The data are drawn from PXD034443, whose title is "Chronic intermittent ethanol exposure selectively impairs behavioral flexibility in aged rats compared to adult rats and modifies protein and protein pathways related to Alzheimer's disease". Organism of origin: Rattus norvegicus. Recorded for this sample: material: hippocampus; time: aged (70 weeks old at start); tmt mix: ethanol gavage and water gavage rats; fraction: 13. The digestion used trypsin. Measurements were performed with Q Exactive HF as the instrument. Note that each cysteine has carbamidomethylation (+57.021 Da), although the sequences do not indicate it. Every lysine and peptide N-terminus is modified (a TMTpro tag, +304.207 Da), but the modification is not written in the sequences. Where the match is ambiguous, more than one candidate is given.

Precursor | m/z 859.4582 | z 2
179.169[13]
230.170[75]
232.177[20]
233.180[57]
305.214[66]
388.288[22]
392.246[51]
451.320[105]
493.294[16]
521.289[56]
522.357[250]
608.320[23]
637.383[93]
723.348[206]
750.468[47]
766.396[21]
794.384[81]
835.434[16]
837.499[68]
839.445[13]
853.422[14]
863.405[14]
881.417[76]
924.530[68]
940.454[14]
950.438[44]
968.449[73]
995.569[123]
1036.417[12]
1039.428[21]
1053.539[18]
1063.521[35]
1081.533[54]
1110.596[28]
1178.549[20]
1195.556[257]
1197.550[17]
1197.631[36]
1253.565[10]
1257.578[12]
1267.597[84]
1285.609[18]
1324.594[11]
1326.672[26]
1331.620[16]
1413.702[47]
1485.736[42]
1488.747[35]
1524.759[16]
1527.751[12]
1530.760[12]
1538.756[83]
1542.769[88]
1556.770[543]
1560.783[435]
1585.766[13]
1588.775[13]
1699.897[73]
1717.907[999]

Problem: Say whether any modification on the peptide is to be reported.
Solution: Modifications to report: none.

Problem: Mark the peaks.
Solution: 305.214 is cleaved tag, 392.246 is b1, 451.320 is y1, 493.294 is a2, 521.289 is b2, 522.357 is y2, 608.320 is b3, 637.383 is y3, 723.348 is b4, 750.468 is y4, 794.384 is b5, 837.499 is y5, 853.422 is a6, 863.405 is b6-H2O, 881.417 is b6, 924.530 is y6, 940.454 is a7, 950.438 is b7-H2O, 968.449 is b7, 995.569 is y7, 1053.539 is a8, 1063.521 is b8-H2O, 1081.533 is b8, 1110.596 is y8, 1178.549 is b9-H2O, 1197.631 is y9, 1267.597 is b10, 1326.672 is y10, 1717.907 is precursor

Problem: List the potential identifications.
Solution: SESDASSLDAK
Certainty: confident, 99%

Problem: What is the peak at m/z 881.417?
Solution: Ion b6 is the peak at m/z 881.417: the first 6 residues (SESDAS), charge 1+.